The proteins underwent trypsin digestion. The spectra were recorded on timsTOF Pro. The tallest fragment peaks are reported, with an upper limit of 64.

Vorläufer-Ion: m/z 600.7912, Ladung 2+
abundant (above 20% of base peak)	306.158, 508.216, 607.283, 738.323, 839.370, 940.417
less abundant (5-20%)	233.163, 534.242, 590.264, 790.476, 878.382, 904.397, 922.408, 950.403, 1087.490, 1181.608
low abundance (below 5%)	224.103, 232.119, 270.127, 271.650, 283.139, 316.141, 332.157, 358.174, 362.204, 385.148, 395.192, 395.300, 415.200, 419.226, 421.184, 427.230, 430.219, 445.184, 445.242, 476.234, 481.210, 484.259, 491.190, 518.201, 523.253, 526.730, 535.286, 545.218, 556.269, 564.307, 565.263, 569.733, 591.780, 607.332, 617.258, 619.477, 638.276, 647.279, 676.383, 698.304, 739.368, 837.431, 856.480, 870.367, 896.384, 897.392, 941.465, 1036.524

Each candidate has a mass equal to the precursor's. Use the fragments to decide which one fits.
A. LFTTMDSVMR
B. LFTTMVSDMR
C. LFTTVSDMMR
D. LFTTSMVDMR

B

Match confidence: near certain, 99%
Explained peaks: 233.163 -> a2 | 306.158 -> y2 | 362.204 -> b3 | 421.184 -> y3 | 445.242 -> b4-18 | 481.210 -> internal FTTM | 491.190 -> y4-17 | 508.216 -> y4 | 591.780 -> parent-18(2+) | 607.283 -> y5 | 738.323 -> y6 | 839.370 -> y7 | 922.408 -> y8-18 | 940.417 -> y8 | 1087.490 -> y9